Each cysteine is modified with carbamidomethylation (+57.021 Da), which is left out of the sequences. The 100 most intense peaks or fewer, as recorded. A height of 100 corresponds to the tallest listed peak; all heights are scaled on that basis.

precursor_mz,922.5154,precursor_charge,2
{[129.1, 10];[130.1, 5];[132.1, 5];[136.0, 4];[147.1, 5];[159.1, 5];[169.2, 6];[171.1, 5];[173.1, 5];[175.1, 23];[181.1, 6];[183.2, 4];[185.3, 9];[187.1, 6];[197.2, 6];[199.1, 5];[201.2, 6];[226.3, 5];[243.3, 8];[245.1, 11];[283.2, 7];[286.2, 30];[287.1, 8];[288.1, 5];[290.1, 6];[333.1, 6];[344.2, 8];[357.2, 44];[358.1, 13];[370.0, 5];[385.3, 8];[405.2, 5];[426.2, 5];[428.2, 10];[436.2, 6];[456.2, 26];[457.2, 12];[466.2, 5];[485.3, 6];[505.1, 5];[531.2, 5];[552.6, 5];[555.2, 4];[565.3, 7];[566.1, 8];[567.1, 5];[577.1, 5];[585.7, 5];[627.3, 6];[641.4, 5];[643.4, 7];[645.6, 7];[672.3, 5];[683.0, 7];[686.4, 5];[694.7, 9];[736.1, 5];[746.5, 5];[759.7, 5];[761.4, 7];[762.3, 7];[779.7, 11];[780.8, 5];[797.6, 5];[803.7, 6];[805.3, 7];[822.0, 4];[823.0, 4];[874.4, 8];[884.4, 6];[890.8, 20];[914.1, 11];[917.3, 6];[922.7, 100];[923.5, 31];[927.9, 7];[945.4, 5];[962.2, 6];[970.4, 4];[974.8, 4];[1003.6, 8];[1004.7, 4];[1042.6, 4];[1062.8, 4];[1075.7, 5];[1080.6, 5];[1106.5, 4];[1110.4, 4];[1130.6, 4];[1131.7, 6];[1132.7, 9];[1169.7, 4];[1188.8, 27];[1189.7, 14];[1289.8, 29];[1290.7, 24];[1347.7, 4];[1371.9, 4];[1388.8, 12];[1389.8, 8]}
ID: DAVAVVTGGASGLGLATTKR
Chance of being right: 99%
Theoretical neutral mass: 1843.0163 Da | Precursor mass error: -0.0 ppm | Backbone bonds with an ion: 10 of 19 | Protein: Short-chain dehydrogenase/reductase SDR (MSMEI_5049, I7FRR6) | Residues: 5-24 | Precursor neutral mass: 1843.016 Da | Residues the ladder does not order: D1-A2, G9-A10, S11-L13, G14-K19
Fragment assignments: a2 at 159.1, b2-18 at 169.2, y1 at 175.1, b2 at 187.1, b3 at 286.2, b4 at 357.2, b4 M+1 at 358.1, a5 at 428.2, b5 at 456.2, b6 at 555.2, y14^2+ at 645.6, y7 at 746.5, y10 at 1003.6, y10 M+1 at 1004.7, b13-18 at 1080.6, y12 at 1131.7, y13 at 1188.8, y13 M+1 at 1189.7, y14 at 1289.8, y14 M+1 at 1290.7, y15 at 1388.8, y15 M+1 at 1389.8

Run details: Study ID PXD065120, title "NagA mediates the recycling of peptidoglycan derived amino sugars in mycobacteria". Species of origin: Mycolicibacterium smegmatis. Experimental condition: material: whole cells; medium: Middlebrook 7H9; time: mid-exponential phase (OD600 0.8); genotype: nagA deletion mutant. The digest was prepared with trypsin. Acquisition instrument: Orbitrap Fusion. The fragment scans are low resolution (about ±0.5 m/z).